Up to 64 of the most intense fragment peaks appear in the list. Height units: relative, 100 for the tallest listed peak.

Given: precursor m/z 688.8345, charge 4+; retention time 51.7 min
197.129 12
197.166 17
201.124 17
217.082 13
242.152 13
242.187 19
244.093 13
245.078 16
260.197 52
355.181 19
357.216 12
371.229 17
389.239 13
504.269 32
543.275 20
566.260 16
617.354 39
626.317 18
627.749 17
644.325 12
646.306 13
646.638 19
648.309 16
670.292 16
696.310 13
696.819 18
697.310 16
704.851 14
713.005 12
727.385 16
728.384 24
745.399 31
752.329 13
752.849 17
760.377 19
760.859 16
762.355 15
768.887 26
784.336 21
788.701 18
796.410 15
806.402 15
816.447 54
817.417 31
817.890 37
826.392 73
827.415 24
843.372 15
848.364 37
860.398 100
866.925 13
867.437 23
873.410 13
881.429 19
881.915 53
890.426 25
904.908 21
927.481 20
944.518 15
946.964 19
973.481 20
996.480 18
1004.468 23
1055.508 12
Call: KLDGETTDLQDQIAELQAQIDELK with a calcium ion in place of two protons (+37.947 Da); the site is not settled
Match confidence: 0.90
Protein match: Myosin-10 (MYH10, P35580) | Taxon: Homo sapiens | Neutral mass: 2751.309 Da
Peaks accounted for:
ion	m/z
y2+	260.197
y3+	389.239
y4+	504.269
y5+	617.354
y6+	745.399
y7+	816.447
y8+	944.518
y11++	648.309
y12++	704.851
y13++	768.887
y14++	826.392
y15++	890.426
y16++	946.964
b2+	242.187
b3+	357.216
b5+	543.275
b6+	644.325
b8+	860.398
b9+	973.481
b15++	848.364
b16++	904.908
b18++	1004.468
y3-H2O+	371.229
y6-H2O+	727.385
y6-NH3+	728.384
y8-NH3+	927.481
y13-NH3++	760.377
y14-NH3++	817.890
y15-H2O++	881.429
y15-NH3++	881.915
b6-H2O+	626.317
b8-NH3+	843.372
int(TD)	217.082
int(LQ)	242.152
int(QD)	244.093
int(DE)	245.078

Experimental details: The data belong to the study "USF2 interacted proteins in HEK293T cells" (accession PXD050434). Material from Homo sapiens was analysed. Conditions of this sample: strain: HEK293T; material: cells; genotype: overexpression of GFP-USF2; treatment: GFP-Trap pull-down (bait GFP-USF2); extract: GFP-Trap eluate. Digestion was done with trypsin. The spectra come from Orbitrap Exploris 240, and fragmentation was by HCD.